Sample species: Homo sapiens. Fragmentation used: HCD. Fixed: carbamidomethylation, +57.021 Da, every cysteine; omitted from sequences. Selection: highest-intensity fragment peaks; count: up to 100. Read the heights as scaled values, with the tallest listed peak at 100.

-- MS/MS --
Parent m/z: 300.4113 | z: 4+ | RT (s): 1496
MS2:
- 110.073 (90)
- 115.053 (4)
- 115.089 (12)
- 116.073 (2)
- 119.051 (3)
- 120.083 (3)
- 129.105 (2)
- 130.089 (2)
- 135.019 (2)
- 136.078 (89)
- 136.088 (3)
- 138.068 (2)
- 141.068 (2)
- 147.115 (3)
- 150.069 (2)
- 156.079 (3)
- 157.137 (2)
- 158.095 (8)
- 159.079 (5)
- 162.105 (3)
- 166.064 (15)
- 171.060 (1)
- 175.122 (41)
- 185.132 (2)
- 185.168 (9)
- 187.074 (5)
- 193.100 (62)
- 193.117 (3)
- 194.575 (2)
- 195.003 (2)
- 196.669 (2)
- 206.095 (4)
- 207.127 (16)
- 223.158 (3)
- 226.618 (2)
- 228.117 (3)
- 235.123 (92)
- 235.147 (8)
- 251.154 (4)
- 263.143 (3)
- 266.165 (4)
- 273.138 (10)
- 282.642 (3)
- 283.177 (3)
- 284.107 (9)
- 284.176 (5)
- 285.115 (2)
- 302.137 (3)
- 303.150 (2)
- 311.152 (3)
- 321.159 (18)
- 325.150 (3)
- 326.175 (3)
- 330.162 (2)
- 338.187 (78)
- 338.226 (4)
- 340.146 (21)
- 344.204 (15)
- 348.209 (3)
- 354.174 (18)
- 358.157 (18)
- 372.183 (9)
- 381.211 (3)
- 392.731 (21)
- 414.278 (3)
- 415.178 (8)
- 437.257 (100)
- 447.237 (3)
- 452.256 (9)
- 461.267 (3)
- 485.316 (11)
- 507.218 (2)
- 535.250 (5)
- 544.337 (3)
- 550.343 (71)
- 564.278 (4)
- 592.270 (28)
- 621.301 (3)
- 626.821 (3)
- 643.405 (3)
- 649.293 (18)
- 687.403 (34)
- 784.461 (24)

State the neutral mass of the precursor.
1197.616 Da, calculated as (m/z − 1.00728) × 4.

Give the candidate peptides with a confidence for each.
1. GGYHPHIVYR | near certain, 99%

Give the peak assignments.
immonium H	110.073
b2	115.053
immonium Y	136.078
y1-17	158.095
y1	175.122
int. HP-28	207.127
int. HI-28	223.158
int. HP	235.123
int. VY-28	235.147
int. HI	251.154
int. VY	263.143
y2-17	321.159
b6^2	325.150
y2	338.187
y5^2	344.204
int. PHI	348.209
int. GYH	358.157
int. HPH	372.183
y9^3	381.211
y6^2	392.731
b4	415.178
y3	437.257
y7^2	461.267
int. YHPH	535.250
y4	550.343
a6	621.301
b6	649.293
y5	687.403
y6	784.461